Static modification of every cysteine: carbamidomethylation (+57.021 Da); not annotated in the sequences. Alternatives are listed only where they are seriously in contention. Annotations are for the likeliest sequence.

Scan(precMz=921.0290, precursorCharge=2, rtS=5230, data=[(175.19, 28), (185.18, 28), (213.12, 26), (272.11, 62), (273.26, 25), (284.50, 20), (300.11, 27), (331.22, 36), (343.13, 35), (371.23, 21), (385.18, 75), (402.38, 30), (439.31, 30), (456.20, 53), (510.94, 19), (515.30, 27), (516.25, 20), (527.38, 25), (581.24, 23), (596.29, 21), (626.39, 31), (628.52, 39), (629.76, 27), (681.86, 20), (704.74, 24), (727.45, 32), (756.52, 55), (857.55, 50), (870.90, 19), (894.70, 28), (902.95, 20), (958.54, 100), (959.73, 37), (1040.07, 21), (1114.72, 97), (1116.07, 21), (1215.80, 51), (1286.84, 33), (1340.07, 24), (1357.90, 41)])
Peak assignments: y(1) 175.19, y(3) 331.22, y(4) 402.38, y(5) 515.30, y(6) 628.52, y(8) 756.52, y(9) 857.55, y(10) 958.54, y(12) 1114.72, y(13) 1215.80, y(14) 1286.84, y(15) 1357.90, b(3) 272.11, b(4) 385.18, b(7) 626.39, b(8) 727.45, a(6) 527.38, y(10)+i 959.73
Top hit: GDVIVAATGVTTGALLAGVR, probability 99%
Elemental formula: C80H141N23O26 | Calculated monoisotopic mass: 1840.0418 Da | Precursor error: +0.9 ppm | Intensity explained: 61% | Backbone bonds with an ion: 14 of 19 | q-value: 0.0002 | Organism: Methylorubrum extorquens | Precursor neutral mass: 1840.043 Da

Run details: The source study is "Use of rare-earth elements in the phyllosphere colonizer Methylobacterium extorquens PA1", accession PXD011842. The analysed material came from Methylorubrum extorquens PA1. Sample conditions: strain: PA1; material: bacterial cells. For digestion, trypsin was used. Data were collected with HCD fragmentation on Orbitrap Fusion. Fragment tolerance: 0.5 m/z.